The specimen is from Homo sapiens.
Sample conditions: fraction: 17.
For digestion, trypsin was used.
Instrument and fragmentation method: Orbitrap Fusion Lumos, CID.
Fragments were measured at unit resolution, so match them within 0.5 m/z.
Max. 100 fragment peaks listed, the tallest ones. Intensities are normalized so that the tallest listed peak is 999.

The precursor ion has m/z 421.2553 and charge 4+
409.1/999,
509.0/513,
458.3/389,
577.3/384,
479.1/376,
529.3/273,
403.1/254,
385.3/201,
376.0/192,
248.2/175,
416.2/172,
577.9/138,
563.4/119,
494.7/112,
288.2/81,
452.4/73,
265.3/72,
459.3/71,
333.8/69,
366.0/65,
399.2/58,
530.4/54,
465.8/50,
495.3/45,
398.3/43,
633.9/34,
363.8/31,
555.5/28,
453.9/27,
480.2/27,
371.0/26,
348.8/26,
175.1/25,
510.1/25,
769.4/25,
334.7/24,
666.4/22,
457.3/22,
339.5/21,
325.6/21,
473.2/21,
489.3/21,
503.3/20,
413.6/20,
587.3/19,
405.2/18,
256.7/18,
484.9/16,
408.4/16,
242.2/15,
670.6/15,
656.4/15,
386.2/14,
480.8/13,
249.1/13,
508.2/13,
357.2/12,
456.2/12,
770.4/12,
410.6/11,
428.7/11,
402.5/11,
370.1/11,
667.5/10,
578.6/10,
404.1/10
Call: (+229.16)-LDAHIEELK(+229.16)R (80%); (+229.16)-HIQRGPPHLQIR with an M+1 precursor (10%)
Different peptides fit this precursor.
Neutral mass: 1680.992 Da
What each peak is (first sequence): 175.1 = y_1, 385.3 = y_7³⁺, 403.1 = y_8-H2O³⁺, 409.1 = y_8³⁺, 452.4 = y_5²⁺, 458.3 = b_2, 459.3 = b_2 isotope, 509.0 = y_6²⁺, 529.3 = b_3, 530.4 = b_3 isotope, 577.3 = y_7²⁺, 666.4 = b_4, 667.5 = b_4 isotope